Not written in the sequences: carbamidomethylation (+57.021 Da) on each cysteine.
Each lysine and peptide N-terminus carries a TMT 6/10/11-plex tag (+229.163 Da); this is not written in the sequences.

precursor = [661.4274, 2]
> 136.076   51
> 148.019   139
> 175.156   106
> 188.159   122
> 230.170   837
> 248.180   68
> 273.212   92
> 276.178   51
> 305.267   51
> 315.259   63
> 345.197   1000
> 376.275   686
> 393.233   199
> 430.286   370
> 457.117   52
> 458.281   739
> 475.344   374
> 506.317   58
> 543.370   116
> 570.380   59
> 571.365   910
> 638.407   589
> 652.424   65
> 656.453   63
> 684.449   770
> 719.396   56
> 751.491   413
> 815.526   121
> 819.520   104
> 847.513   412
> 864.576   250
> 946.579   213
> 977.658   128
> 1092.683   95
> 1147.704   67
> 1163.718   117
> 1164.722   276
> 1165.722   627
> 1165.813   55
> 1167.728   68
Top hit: DIILYVK (confident, 99%)
Molecular formula: C58[13C]8H110N10[15N]2O15; Calculated mass: 1320.8423 Da; Source protein: eIF5-mimic protein 2 (Bzw1, Q9CQC6); Protein positions: 273-279; Taxon: Mus musculus; Stretches of unproven order: none
Fragment matches: imm Y (136.076), tag ion (230.170), b1 (345.197), y1 (376.275), a2 (430.286), b2 (458.281), y2 (475.344), a3 (543.370), b3 (571.365), y3 (638.407), p-H2O++ (652.424), a4 (656.453), b4 (684.449), y4 (751.491), a5 (819.520), b5 (847.513), y5 (864.576), b6 (946.579), y6 (977.658)

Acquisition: Species: Mus musculus. Recorded for this sample: strain: C57BL/6J; genotype: wild type. Proteolysis: trypsin. Instrument: Orbitrap Fusion Lumos.